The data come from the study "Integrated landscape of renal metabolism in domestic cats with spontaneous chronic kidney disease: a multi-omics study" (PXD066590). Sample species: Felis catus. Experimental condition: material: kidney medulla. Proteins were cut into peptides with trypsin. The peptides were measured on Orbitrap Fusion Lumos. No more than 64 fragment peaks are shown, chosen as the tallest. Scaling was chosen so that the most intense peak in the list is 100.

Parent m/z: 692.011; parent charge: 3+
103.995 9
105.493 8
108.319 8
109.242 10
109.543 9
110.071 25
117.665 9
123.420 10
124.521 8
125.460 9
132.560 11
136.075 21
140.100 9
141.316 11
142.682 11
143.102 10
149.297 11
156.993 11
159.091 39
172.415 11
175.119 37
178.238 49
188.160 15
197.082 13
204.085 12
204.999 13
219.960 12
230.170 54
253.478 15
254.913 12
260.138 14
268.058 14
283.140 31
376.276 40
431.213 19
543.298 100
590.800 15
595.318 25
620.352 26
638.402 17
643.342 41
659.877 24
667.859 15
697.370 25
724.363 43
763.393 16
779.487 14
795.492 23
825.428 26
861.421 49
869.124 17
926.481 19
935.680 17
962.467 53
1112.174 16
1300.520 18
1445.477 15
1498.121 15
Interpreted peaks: y1 +R at 175.119 | y5 at 595.318 | y6 +E at 724.363 | y7 +H at 861.421 | y7^2 at 431.213 | y8 +T at 962.467 | b3 +(+229.16)-SPE at 543.298 | b5 +PG at 697.370 | b6 +Q at 825.428 | b7 +T at 926.481 | int PGQ at 283.140 | imm. H at 110.071 | imm. W at 159.091 | cleaved tag at 230.170
Peptide call: (+229.16)-SPEPGQTWTHEVFSSR
ID confidence: 99%
Mods: a TMT 6/10/11-plex tag on the N-terminus
Theoretical neutral mass: 2073.0119 Da
Share of listed intensity explained: 44%
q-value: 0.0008
Protein match: AHNAK nucleoprotein (AHNAK, A0ABI8ARF9)
Position in protein: 17-32
Organism: Felis catus
Order not shown by the fragments: S1-E3, P4-G5, V12-S15